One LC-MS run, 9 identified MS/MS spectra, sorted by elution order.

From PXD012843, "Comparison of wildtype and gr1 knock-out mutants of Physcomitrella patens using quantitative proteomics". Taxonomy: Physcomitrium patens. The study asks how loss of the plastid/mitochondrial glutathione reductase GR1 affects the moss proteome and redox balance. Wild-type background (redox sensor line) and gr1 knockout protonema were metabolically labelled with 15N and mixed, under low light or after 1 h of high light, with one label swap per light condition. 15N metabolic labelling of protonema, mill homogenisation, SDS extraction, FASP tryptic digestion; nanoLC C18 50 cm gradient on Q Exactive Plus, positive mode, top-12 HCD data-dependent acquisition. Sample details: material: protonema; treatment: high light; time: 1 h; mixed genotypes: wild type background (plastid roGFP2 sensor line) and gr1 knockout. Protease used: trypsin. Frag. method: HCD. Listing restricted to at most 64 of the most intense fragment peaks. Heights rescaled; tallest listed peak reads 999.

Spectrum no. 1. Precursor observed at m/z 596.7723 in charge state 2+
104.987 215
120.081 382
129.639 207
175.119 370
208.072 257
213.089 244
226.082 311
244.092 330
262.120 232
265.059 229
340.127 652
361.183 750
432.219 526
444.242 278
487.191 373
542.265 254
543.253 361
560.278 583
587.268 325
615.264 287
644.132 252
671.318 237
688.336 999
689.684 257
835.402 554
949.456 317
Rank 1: ENNFQQAGER (confident)
Modified residues: none
Formula: C48H73N17O19
Precursor mass error: +2.7 ppm
Bonds covered: 7 of 9
Marked peaks: 120.081 (immonium F); 175.119 (y1+); 226.082 (b2-H2O+); 244.092 (b2+); 262.120 (internal-NF); 340.127 (b3-H2O+); 361.183 (y3+); 432.219 (y4+); 487.191 (b4-H2O+); 542.265 (y5-H2O+); 543.253 (y5-NH3+); 560.278 (y5+); 688.336 (y6+); 835.402 (y7+); 949.456 (y8+)

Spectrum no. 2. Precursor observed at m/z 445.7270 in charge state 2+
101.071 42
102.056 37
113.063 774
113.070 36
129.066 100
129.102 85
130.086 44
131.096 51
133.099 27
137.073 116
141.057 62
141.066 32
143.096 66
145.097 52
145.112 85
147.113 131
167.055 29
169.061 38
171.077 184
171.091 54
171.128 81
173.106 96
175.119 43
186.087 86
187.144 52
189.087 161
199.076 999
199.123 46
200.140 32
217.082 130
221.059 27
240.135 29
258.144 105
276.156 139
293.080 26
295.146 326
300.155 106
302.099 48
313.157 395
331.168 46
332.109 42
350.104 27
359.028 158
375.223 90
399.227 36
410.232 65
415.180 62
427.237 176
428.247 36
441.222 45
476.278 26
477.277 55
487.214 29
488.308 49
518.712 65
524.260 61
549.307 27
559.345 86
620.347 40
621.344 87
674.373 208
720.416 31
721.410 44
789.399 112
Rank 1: TDDALVEK (confident)
Modified residues: none
Formula: C37H63N9O16
Precursor mass error: +0.2 ppm
Bonds covered: 7 of 7
Marked peaks: 102.056 (immonium E); 129.102 (y1-H2O+); 130.086 (y1-NH3+); 147.113 (y1+); 189.087 (a2+); 217.082 (b2+); 258.144 (y2-H2O+); 276.156 (y2+); 332.109 (b3+); 375.223 (y3+); 488.308 (y4+); 559.345 (y5+); 674.373 (y6+); 789.399 (y7+)

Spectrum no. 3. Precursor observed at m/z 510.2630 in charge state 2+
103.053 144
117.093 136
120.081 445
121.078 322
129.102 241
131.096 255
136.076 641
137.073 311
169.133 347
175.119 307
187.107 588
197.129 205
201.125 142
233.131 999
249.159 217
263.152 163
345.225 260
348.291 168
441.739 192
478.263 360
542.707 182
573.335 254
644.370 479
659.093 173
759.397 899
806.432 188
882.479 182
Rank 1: M(+15.99)IDAIDAVR (confident)
Modified residues: oxidation on M1
Formula: C42H74N12O15S
Precursor mass error: -0.3 ppm
Bonds covered: 5 of 8
Marked peaks: 175.119 (y1+); 197.129 (b2-CH4SO+); 233.131 (a2+); 345.225 (y3+); 478.263 (precursor-CH4SO++); 573.335 (y5+); 644.370 (y6+); 759.397 (y7+)

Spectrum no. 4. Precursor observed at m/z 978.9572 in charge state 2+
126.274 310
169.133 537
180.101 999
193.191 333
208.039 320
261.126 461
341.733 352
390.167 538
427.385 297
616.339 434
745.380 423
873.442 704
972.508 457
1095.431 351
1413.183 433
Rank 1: LM(+15.99)EYGDM(+15.99)LVQEQQNVK (probable)
Modified residues: oxidation on M2 and oxidation on M7
Formula: C82H133N21O30S2
Precursor mass error: +1.5 ppm
Bonds covered: 6 of 15
Marked peaks: 261.126 (b2+); 390.167 (b3+); 616.339 (y5+); 745.380 (y6+); 873.442 (y7+); 972.508 (y8+)

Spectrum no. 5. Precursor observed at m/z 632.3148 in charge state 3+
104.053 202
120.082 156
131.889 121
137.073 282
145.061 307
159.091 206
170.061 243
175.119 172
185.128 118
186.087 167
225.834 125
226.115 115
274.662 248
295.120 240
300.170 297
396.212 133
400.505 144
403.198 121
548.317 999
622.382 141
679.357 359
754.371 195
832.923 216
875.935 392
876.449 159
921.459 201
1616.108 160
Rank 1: SGSGVRPGFEGGQMPLYR (probable)
Modified residues: none
Formula: C82H127N25O25S
Precursor mass error: +3.7 ppm
Bonds covered: 6 of 17
Marked peaks: 104.053 (immonium M); 120.082 (immonium F); 145.061 (b2+); 175.119 (y1+); 186.087 (internal-GQ); 274.662 (y4++); 548.317 (y4+); 679.357 (y5+); 754.371 (y13++); 875.935 (y16++); 921.459 (y8+)

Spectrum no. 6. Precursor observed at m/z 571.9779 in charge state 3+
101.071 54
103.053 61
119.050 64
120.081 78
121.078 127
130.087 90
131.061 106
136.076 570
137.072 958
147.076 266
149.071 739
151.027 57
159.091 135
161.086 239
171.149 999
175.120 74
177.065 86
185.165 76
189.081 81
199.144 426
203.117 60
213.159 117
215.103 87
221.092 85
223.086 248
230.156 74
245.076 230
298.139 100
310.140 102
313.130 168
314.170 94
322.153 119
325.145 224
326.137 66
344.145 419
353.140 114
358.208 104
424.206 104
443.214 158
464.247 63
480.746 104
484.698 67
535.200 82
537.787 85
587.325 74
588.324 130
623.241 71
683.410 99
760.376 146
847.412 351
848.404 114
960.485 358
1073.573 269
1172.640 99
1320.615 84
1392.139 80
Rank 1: VVEDVVILSGDHLYR (confident)
Modified residues: none
Formula: C77H124N20O24
Precursor mass error: +1.2 ppm
Bonds covered: 9 of 14
Marked peaks: 136.076 (immonium Y); 171.149 (a2+); 175.120 (y1+); 199.144 (b2+); 314.170 (internal-DVV); 326.137 (internal-VED-H2O); 344.145 (internal-VED); 424.206 (y7++); 443.214 (b4+); 480.746 (y8++); 588.324 (y4+); 760.376 (y6+); 847.412 (y7+); 960.485 (y8+); 1073.573 (y9+); 1172.640 (y10+)

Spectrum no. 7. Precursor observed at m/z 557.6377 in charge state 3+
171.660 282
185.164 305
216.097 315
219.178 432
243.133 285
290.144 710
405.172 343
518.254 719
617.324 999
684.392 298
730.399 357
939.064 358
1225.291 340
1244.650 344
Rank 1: EILSQAEGLIVIDDR (probable)
Modified residues: none
Formula: C72H123N19O26
Precursor mass error: +1.6 ppm
Bonds covered: 6 of 14
Marked peaks: 216.097 (internal-SQ); 243.133 (b2+); 290.144 (y2+); 405.172 (y3+); 518.254 (y4+); 617.324 (y5+); 730.399 (y6+)

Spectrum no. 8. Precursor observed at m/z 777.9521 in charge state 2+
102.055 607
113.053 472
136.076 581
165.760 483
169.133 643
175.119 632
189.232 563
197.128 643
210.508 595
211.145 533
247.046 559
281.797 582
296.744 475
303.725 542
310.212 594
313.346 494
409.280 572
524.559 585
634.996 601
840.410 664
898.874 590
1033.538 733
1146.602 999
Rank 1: VPIVLEDGPISFIR (probable)
Modified residues: none
Formula: C73H119N17O20
Precursor mass error: +5.1 ppm
Bonds covered: 5 of 13
Marked peaks: 102.055 (immonium E); 169.133 (a2+); 175.119 (y1+); 197.128 (b2+); 310.212 (b3+); 409.280 (b4+); 1033.538 (y9+)

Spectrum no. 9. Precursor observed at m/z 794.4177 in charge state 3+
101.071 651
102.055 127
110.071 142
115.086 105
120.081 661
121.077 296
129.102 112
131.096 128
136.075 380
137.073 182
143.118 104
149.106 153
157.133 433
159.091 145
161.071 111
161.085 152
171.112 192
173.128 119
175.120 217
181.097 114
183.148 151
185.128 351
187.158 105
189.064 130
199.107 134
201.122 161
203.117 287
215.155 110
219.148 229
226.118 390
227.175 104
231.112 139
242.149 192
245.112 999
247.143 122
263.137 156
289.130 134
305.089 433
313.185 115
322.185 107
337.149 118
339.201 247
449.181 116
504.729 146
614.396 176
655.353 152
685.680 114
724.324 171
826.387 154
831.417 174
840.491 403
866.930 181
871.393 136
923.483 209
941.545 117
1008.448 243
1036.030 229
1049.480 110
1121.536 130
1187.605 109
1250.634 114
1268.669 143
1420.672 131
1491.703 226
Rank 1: VFFSNELYLPTETPEGLVGLR (probable)
Modified residues: none
Formula: C111H169N25O33
Precursor mass error: -0.1 ppm
Bonds covered: 7 of 20
Marked peaks: 102.055 (immonium E); 120.081 (immonium F); 136.075 (immonium Y); 175.120 (y1+); 219.148 (a2+); 247.143 (b2+); 614.396 (y6+); 724.324 (b6+); 840.491 (y8+); 941.545 (y9+); 1268.669 (y12+)